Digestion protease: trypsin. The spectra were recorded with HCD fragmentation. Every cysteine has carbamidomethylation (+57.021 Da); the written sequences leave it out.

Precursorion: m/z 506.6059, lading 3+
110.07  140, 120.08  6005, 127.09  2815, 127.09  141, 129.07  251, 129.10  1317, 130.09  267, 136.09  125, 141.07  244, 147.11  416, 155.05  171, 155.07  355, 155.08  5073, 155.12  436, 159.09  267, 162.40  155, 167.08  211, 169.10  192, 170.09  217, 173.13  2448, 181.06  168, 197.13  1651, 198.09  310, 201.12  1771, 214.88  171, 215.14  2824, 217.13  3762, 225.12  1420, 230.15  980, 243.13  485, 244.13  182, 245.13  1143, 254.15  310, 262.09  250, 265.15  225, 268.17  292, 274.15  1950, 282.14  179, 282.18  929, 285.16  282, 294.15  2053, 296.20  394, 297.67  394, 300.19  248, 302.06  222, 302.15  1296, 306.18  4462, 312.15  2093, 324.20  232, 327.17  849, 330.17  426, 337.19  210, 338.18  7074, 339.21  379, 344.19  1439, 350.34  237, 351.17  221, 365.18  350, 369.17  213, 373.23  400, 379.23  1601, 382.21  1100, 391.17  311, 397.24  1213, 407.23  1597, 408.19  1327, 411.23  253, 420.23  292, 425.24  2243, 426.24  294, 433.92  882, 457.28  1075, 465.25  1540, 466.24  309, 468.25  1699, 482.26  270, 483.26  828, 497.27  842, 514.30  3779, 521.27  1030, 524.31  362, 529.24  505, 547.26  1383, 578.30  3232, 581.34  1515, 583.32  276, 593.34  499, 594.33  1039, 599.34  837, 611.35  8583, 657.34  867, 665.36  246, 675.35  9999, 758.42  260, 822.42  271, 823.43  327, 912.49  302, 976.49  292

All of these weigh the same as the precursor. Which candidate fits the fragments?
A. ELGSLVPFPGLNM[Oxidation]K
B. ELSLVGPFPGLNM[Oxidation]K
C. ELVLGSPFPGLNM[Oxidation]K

Answer: B
Matched ions (b and y): 10 for A, 12 for B and 10 for C.

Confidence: 0.99
Assigned peaks: 147.11 [y(1) +K], 294.15 [y(2) +M[Oxidation]], 408.19 [y(3) +N], 521.27 [y(4) +L], 578.30 [y(5) +G], 675.35 [y(6) +P], 338.18 [y(6)++], 822.42 [y(7) +F], 976.49 [y(9) +GP], 243.13 [b(2) +EL], 330.17 [b(3) +S], 599.34 [b(6) +LVG], 129.10 [y(1)-H2O], 130.09 [y(1)-NH3], 230.15 [y(2)-CH4SO], 344.19 [y(3)-CH4SO], 391.17 [y(3)-NH3], 457.28 [y(4)-CH4SO], 514.30 [y(5)-CH4SO], 611.35 [y(6)-CH4SO], 306.18 [y(6)-CH4SO++], 758.42 [y(7)-CH4SO], 912.49 [y(9)-CH4SO], 225.12 [b(2)-H2O], 312.15 [b(3)-H2O], 425.24 [b(4)-H2O], 524.31 [b(5)-H2O], 215.14 [a(2)], 254.15 [internal VGP], 268.17 [internal PGL], 282.18 [internal SLV-H2O], 285.16 [internal GLN], 300.19 [internal SLV], 302.15 [internal GPF], 382.21 [internal PGLN], 529.24 [internal PGLNM[Oxidation]], 120.08 [immonium F]